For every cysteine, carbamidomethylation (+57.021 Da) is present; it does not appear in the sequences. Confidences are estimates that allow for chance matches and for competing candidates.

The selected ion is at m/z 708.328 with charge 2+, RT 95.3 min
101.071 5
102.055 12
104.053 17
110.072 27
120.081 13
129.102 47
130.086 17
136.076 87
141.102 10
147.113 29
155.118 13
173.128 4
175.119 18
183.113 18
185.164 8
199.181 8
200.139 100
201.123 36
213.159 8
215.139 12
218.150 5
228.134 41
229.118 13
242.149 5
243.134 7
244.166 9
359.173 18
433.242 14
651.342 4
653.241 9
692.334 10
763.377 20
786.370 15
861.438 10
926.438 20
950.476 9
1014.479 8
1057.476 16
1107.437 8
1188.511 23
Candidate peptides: {"NIMMYACVNATK": "very high"}
PTMs: only the fixed ones
Molecular formula: C59H98N16O18S3
Monoisotopic mass: 1414.6407 Da
Explained intensity: 61%
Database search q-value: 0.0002
From protein: DmX-like protein 2 (Dmxl2, Q8BPN8)
Position in protein: 561-572
Organism: Mus musculus
Observed mass: 1414.641 Da
Peak labels:
a2	200.139
Imm-Y	136.076
y1-H2O	129.102
b2	228.134
y1	147.113
y10	1188.511
y7	763.377
y8	926.438
b3	359.173
Imm-M	104.053
y1-NH3	130.086
y9	1057.476
y4	433.242
y6	692.334

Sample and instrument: Sample source (organism): Mus musculus. The study asks whether activated Gαo directly binds effector proteins in the brain. Gαo complexes were immunopurified from mouse brain lysates pretreated with GDP or GTPγS, with control IgG immunoprecipitations as negative controls, in triplicate, and analysed by LC-MS/MS to find proteins enriched with active Gαo. Recorded for this sample: material: whole brain lysate immunoprecipitate; treatment: anti-Gαo IP, GDP; dose: 100 µM nucleotide; extract: gel plug in-gel tryptic digest. Proteolytic enzyme: trypsin. Recorded with HCD fragmentation (instrument: Q Exactive Plus).